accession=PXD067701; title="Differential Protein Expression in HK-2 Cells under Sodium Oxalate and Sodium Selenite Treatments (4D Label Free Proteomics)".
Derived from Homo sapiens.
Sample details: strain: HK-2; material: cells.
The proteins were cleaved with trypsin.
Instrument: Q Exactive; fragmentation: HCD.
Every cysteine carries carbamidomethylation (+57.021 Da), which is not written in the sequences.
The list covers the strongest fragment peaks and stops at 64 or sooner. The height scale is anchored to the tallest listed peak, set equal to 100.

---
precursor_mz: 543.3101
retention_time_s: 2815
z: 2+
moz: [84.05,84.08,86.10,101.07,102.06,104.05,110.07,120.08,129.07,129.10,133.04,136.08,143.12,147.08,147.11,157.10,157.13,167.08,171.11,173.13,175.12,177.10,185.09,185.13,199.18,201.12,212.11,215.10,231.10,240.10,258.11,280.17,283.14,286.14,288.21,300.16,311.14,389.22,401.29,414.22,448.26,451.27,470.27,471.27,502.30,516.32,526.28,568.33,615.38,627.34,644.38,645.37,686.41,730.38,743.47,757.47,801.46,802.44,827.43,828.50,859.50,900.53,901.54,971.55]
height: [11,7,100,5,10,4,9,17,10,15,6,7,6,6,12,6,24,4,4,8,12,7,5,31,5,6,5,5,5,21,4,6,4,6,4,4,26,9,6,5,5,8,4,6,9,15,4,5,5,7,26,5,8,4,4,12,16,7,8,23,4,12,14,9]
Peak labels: 175.12 is y1; 288.21 is y2; 401.29 is y3; 516.32 is y4; 644.38 is y5; 757.47 is y6; 828.50 is y7; 258.11 is b2; 627.34 is y5-NH3; 470.27 is y8-NH3++; 240.10 is b2-H2O; 311.14 is b3-H2O; 102.06 is a1; 157.13 is AL-CO internal; 185.13 is AL internal; 84.05 is Imm-E-H2O; 86.10 is Imm-L/I; 101.07 is Imm-Q
Top candidate: EQALQDILR, probability 99%
Modified residues: none
Chemical formula: C46H80N14O16
Share of listed intensity explained: 51%
Taxon: Homo sapiens
Measured neutral mass: 1084.606 Da
Peptide ends: one end was not made by the enzyme